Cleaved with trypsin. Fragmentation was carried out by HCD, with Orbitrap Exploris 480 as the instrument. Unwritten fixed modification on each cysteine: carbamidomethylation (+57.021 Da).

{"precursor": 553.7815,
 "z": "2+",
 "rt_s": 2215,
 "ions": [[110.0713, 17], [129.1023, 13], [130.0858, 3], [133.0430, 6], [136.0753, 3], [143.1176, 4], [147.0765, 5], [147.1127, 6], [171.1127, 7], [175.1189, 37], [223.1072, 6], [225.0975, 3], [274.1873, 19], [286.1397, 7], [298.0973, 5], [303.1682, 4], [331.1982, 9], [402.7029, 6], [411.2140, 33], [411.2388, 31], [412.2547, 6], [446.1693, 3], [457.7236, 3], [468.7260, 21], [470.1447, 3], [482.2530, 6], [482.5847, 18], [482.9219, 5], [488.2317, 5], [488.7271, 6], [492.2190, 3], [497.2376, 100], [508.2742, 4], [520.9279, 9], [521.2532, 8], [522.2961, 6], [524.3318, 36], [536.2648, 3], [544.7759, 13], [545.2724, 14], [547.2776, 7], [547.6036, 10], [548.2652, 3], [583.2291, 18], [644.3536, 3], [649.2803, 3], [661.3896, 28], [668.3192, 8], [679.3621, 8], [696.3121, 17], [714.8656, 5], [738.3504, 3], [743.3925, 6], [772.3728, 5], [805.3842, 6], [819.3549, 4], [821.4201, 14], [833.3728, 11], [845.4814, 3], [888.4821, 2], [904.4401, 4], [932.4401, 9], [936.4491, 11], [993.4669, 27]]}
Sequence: IGDCHLHVR
Confidence: 0.99
Not ruled out: -
Modifications: only the fixed ones; Formula: C46H75N17O13S; Precursor error: +3.0 ppm; Share of listed intensity explained: 71%; Bonds covered: 8 of 8; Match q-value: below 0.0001; Measured neutral mass: 1105.548 Da; Stretches of unproven order: none
Ion assignments: y(1) 175.1189 | y(2) 274.1873 | y(4) 524.3318 | y(5) 661.3896 | y(5)++ 331.1982 | y(6) 821.4201 | y(6)++ 411.2140 | y(7) 936.4491 | y(7)++ 468.7260 | y(8) 993.4669 | y(8)++ 497.2376 | b(2) 171.1127 | b(3) 286.1397 | b(4) 446.1693 | b(5) 583.2291 | b(6) 696.3121 | b(7) 833.3728 | b(8) 932.4401 | y(6)-NH3++ 402.7029 | y(8)-H2O++ 488.2317 | y(8)-NH3++ 488.7271 | b(8)-H2O++ 457.7236 | a(2) 143.1176 | a(6) 668.3192 | a(8) 904.4401 | p-H2O++ 544.7759 | CH internal 298.0973 | GDCH internal 470.1447 | Imm-H 110.0713 | Imm-C(cam) 133.0430 | p-H2O++ 13C 545.2724